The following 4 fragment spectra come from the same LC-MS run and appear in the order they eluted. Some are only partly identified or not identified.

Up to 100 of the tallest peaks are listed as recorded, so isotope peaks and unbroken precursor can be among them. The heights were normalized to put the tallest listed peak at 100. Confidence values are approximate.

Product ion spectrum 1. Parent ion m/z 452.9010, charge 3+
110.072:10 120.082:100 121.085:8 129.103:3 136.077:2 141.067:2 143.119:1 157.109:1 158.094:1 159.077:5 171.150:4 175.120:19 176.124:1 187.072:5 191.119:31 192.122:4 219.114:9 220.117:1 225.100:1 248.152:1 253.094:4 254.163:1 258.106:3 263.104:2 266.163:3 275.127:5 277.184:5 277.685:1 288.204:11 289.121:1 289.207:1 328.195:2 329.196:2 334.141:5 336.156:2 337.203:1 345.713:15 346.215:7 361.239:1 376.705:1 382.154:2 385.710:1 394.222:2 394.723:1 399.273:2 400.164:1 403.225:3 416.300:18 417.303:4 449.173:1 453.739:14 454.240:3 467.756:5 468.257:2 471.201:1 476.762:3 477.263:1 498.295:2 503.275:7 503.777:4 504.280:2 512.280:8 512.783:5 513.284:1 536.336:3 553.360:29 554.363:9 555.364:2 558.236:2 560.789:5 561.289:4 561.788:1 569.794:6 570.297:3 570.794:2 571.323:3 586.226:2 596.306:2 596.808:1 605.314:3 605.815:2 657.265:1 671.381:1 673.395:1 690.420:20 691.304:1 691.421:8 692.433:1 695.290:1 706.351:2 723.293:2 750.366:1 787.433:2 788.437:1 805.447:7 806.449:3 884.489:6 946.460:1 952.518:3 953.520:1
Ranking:
* FADAFDHHKLR: secure, 99%
Mods: none | Formula: C62H89N19O16 | Error: +5.7 ppm | Protein's organism: Homo sapiens | Residues the ladder does not order: none
Ion assignments: [(110.072, "H immonium"), (120.082, "F immonium"), (121.085, "F immonium isotope"), (157.109, "y1-18"), (158.094, "y1-17"), (159.077, "internal AD-28"), (175.120, "y1"), (176.124, "y1 isotope"), (187.072, "internal AD"), (191.119, "a2"), (192.122, "a2 isotope"), (219.114, "b2"), (220.117, "b2 isotope"), (225.100, "internal DH-28"), (253.094, "internal DH"), (263.104, "internal FD"), (266.163, "internal HK"), (275.127, "internal HH"), (277.184, "y4^2+"), (277.685, "y4^2+ isotope"), (288.204, "y2"), (289.207, "y2 isotope"), (334.141, "b3"), (337.203, "y5-17^2+"), (345.713, "y5^2+"), (346.215, "y5^2+ isotope"), (394.222, "y6-18^2+"), (394.723, "y6-18^2+ isotope"), (399.273, "y3-17"), (400.164, "internal FDH"), (403.225, "y6^2+"), (416.300, "y3"), (417.303, "y3 isotope"), (449.173, "internal DAFD"), (467.756, "y7-18^2+"), (468.257, "y7-18^2+ isotope"), (471.201, "b8^2+"), (476.762, "y7^2+"), (477.263, "y7^2+ isotope"), (503.275, "y8-18^2+"), (503.777, "y8-18^2+ isotope"), (504.280, "y8-18^2+ 2nd isotope"), (512.280, "y8^2+"), (512.783, "y8^2+ isotope"), (513.284, "y8^2+ 2nd isotope"), (536.336, "y4-17"), (553.360, "y4"), (554.363, "y4 isotope"), (555.364, "y4 2nd isotope"), (560.789, "y9-18^2+"), (561.289, "y9-18^2+ isotope"), (561.788, "y9-18^2+ 2nd isotope"), (569.794, "y9^2+"), (570.297, "y9^2+ isotope"), (570.794, "y9^2+ 2nd isotope"), (596.306, "y10-18^2+"), (596.808, "y10-18^2+ isotope"), (605.314, "y10^2+"), (605.815, "y10^2+ isotope"), (673.395, "y5-17"), (690.420, "y5"), (691.421, "y5 isotope"), (787.433, "y6-18"), (788.437, "y6-18 isotope"), (805.447, "y6"), (806.449, "y6 isotope"), (952.518, "y7"), (953.520, "y7 isotope")]

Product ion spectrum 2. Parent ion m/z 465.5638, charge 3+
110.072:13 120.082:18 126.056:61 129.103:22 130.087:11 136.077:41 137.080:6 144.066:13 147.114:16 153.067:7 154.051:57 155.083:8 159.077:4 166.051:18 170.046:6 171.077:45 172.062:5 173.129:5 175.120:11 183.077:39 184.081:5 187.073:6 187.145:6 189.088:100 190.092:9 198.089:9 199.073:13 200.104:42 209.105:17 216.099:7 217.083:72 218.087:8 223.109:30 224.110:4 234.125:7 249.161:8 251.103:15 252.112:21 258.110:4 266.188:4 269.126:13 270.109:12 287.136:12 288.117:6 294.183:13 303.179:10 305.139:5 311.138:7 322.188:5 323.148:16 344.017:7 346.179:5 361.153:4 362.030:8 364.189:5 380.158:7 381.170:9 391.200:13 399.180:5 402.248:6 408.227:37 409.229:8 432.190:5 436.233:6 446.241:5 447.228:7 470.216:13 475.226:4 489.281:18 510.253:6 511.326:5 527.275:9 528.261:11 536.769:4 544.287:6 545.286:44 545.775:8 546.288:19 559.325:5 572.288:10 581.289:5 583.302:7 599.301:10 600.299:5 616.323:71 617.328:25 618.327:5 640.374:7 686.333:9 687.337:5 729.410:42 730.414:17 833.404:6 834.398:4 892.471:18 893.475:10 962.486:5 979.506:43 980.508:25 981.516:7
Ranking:
* SQAQ[Deamidated]SYIAHNFK: probable, 85%
* SQ[Deamidated]AQSYIAHNFK: outside chance, 10%
The fragments leave the site open.
Mods: deamidation on Q4 | Formula: C62H91N17O20 | Error: +5.0 ppm | Protein's organism: Homo sapiens | Residues the ladder does not order: S1-Q2
Ion assignments for the first candidate: [(110.072, "H immonium"), (120.082, "F immonium"), (129.103, "y1-18"), (130.087, "y1-17"), (136.077, "Y immonium"), (137.080, "Y immonium isotope"), (147.114, "y1"), (198.089, "b2-18"), (199.073, "b2-17"), (216.099, "b2"), (269.126, "b3-18"), (270.109, "b3-17"), (287.136, "b3"), (294.183, "y2"), (322.188, "internal IAH"), (323.148, "internal AHN"), (346.179, "internal SYI-18"), (364.189, "internal SYI"), (391.200, "y3-17"), (399.180, "internal HNF"), (408.227, "y3"), (409.229, "y3 isotope"), (436.233, "internal IAHN"), (470.216, "internal AHNF"), (527.275, "y4-18"), (528.261, "y4-17"), (545.286, "y4"), (545.775, "y9-18^2+"), (546.288, "y4 isotope"), (581.289, "y10-18^2+"), (599.301, "y5-17"), (600.299, "y5-17 isotope"), (616.323, "y5"), (617.328, "y5 isotope"), (618.327, "y5 2nd isotope"), (729.410, "y6"), (730.414, "y6 isotope"), (892.471, "y7"), (893.475, "y7 isotope"), (962.486, "y8-17"), (979.506, "y8"), (980.508, "y8 isotope"), (981.516, "y8 2nd isotope")]

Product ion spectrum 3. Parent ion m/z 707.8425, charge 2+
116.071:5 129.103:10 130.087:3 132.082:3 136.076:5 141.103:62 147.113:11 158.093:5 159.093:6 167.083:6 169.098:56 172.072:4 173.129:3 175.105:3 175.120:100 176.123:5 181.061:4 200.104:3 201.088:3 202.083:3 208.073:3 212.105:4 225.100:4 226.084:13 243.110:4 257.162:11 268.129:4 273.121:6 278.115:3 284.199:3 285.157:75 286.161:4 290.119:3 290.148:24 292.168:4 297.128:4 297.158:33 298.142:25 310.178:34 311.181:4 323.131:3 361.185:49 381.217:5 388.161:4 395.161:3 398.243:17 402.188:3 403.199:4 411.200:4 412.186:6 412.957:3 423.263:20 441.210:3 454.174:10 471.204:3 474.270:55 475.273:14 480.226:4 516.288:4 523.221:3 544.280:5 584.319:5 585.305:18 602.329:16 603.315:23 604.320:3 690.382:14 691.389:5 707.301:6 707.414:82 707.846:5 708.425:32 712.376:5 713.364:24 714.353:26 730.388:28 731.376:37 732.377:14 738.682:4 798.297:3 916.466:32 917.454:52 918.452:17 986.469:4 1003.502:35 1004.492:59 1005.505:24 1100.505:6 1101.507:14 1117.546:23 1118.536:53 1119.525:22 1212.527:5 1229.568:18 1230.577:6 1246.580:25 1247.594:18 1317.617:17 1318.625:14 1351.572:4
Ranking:
* PAQN[Deamidated]SWQQLADR: favoured, 70%
* PAQNSWQ[Deamidated]QLADR: outside chance, 20%
* PAQ[Deamidated]NSWQQLADR: outside chance, 5%
The fragments leave the site open.
Ion assignments for the first candidate: [(141.103, "a2"), (158.093, "y1-17"), (159.093, "W immonium"), (169.098, "b2"), (175.120, "y1"), (176.123, "y1 isotope"), (200.104, "internal AQ"), (273.121, "y2-17"), (290.148, "y2"), (297.158, "b3"), (361.185, "y3"), (395.161, "b4-17"), (412.186, "b4"), (474.270, "y4"), (475.273, "y4 isotope"), (584.319, "y5-18"), (585.305, "y5-17"), (602.329, "y5"), (707.846, "prec^2+"), (712.376, "y6-18"), (713.364, "y6-17"), (730.388, "y6"), (916.466, "y7"), (986.469, "y8-17"), (1003.502, "y8"), (1101.507, "y9-17"), (1118.536, "y9"), (1229.568, "y10-17"), (1230.577, "y10-17 isotope"), (1246.580, "y10"), (1247.594, "y10 isotope"), (1317.617, "y11"), (1318.625, "y11 isotope")]

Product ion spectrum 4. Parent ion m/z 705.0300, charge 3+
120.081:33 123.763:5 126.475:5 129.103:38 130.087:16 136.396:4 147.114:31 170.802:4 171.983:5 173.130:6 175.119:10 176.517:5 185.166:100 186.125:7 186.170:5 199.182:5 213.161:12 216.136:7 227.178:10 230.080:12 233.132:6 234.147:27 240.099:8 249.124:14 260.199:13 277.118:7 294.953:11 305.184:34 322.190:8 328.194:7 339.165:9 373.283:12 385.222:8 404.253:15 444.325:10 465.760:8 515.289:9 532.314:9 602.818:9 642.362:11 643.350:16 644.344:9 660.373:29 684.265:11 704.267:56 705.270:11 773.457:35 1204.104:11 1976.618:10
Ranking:
* LVDNFQHEENLLQQVASK at M+1: uncertain, 45%
* LVDNFQHEEN[Deamidated]LLQQVASK: outside chance, 20%
* LVDN[Deamidated]FQHEENLLQQVASK: outside chance, 15%
* LVDNFQ[Deamidated]HEENLLQQVASK: outside chance, 15%
Protein's organism: Homo sapiens
Ion assignments for the first candidate: [(120.081, "F immonium"), (129.103, "y1-18"), (130.087, "y1-17"), (147.114, "y1"), (185.166, "a2"), (186.170, "a2 isotope"), (199.182, "internal LL-28"), (213.161, "b2"), (216.136, "y2-18"), (227.178, "internal LL"), (230.080, "internal DN"), (234.147, "y2"), (305.184, "y3"), (404.253, "y4"), (515.289, "y5-17"), (532.314, "y5"), (642.362, "y6-18"), (643.350, "y6-17"), (660.373, "y6"), (773.457, "y7")]

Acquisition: Sample species: Homo sapiens. The protease used was trypsin. The fragments were produced by HCD.